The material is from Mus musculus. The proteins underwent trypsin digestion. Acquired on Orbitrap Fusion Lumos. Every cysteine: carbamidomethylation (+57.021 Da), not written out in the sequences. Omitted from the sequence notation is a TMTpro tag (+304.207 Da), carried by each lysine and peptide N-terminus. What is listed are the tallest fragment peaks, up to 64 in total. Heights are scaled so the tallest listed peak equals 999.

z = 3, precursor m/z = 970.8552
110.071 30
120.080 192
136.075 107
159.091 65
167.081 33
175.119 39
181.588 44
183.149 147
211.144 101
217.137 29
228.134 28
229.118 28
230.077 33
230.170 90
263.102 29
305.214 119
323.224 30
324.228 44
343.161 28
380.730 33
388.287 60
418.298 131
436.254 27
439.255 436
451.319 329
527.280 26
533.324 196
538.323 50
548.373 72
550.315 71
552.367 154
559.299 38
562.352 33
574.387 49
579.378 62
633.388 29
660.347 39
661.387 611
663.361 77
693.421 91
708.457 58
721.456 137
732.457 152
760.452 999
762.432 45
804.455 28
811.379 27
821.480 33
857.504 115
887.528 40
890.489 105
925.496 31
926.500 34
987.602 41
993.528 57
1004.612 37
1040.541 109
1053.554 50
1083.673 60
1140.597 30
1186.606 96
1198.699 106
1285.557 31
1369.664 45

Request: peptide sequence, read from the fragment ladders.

The precursor's neutral mass is 2909.544 Da, given m/z 970.8552 and charge 3+.

y ions in order from the C-terminus, measured from water plus a proton (19.018):
y1 451.319: +432.301 = K(+304.21)
y2 579.378: +128.059 = Q
y3 693.421: +114.043 = N
y4 821.480: +128.059 = Q
y6 993.528: +172.048 = possibly D + G (order not shown)
y7 1140.597: +147.069 = F
y9 1369.664: +229.067 = possibly D + N (order not shown)
Gap from the last y ion to MH+: 1540.89 = an unassigned stretch

b fragments, read from the N-terminus, starting with one proton (1.007):
b1 418.298: +417.291 = L/I with the terminal +304.21
b2 533.324: +115.026 = D
b3 661.387: +128.063 = Q
b4 760.452: +99.065 = V
b5 857.504: +97.052 = P
b7 1083.673: +226.169 = possibly L/I + L/I
b8 1198.699: +115.026 = D

The complement of y 1369.664 lies 343.20 from b 1198.699: an unassigned stretch

Sequence with mass gaps: LDQVP{226.169}D{343.20}{229.067}F{172.048}QNQK. L = Leu or Ile.

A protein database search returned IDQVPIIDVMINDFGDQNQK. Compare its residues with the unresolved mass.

Gap 226.169 -> II (226.168)
Gap 343.20 -> VMI (343.193)
Gap 229.067 -> ND (229.070)
Gap 172.048 -> GD (172.048)
Peptide mass: 2909.545 Da (calculated).

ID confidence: very high
Peak annotations: b4+ (760.452), b3+ (661.387), int PIID (439.255), y1+ (451.319), b2+ (533.324), imm. F (120.080), a4+ (732.457), int PI-CO (183.149), b1+ (418.298), tag ion (305.214), b5+ (857.504), b8+ (1198.699), int PI (211.144), y3+ (693.421), y2+ (579.378), b7+ (1083.673), y6+ (993.528), int PIIDV (538.323), y9+ (1369.664), int PII (324.228), y2-NH3+ (562.352), int ND (230.077), y4+ (821.480), y7+ (1140.597), int DF (263.102), a3+ (633.388), int QV (228.134), y4-NH3+ (804.455), int DQV (343.161), int ID (229.118)
Apparently also in the isolation window: SGTIFDNFLITNDEAYAEEFGNETWGVTK, 4+, precursor 969.98. Ions: b3+ (550.315), y2+ (552.367), y4+ (708.457), b6+ (925.496), b8+ (1186.606)